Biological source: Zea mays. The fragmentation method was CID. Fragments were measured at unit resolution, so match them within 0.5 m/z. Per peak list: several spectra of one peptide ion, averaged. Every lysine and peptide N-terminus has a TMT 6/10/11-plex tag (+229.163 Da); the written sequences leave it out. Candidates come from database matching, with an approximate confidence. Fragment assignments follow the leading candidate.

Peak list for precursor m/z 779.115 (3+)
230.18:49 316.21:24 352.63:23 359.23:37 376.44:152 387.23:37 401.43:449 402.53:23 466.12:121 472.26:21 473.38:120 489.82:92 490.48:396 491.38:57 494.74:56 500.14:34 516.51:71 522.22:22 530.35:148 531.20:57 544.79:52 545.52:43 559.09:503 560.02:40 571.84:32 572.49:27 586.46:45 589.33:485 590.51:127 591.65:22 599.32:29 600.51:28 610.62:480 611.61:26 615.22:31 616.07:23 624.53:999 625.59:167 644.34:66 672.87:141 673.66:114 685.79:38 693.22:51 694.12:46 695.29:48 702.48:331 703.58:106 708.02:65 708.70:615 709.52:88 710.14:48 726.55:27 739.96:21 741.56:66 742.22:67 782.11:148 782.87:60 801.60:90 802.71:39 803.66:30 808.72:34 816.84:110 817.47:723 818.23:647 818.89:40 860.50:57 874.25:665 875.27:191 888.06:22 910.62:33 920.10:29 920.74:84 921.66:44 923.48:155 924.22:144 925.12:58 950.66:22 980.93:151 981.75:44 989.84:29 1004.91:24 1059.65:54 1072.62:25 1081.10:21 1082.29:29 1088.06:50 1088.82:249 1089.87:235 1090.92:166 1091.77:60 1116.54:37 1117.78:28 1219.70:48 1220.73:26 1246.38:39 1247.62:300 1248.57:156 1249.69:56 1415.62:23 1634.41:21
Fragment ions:
ion	m/z
y1	376.44
b3^2+	401.43
b4^2+	466.12
y2-NH3	473.38
y2	490.48
y2 M+1	491.38
b5^2+	530.35
b6^2+	559.09
y3	589.33
y3 M+1	590.51
y9^2+	610.62
b7^2+	624.53
b8^2+	672.87
y4	702.48
b9^2+	708.70
b10^2+	782.11
b3	801.60
b3 M+1	802.71
b11^2+	817.47
b12^2+	874.25
y6	920.74
y6 M+1	921.66
b13^2+	923.48
b14^2+	980.93
b5	1059.65
y8	1088.82
y9	1219.70
y9 M+1	1220.73
b7	1247.62
b7 M+1	1248.57
ID: VKDEEGMPAFALVNK
Conf.: confident, 99%
PTMs: only the fixed ones
Formula: C97[13C]12H178N21[15N]3O29S
Intensity explained: 65%
Backbone bonds with an ion: 12 of 14
Order taken from the database: V1-D3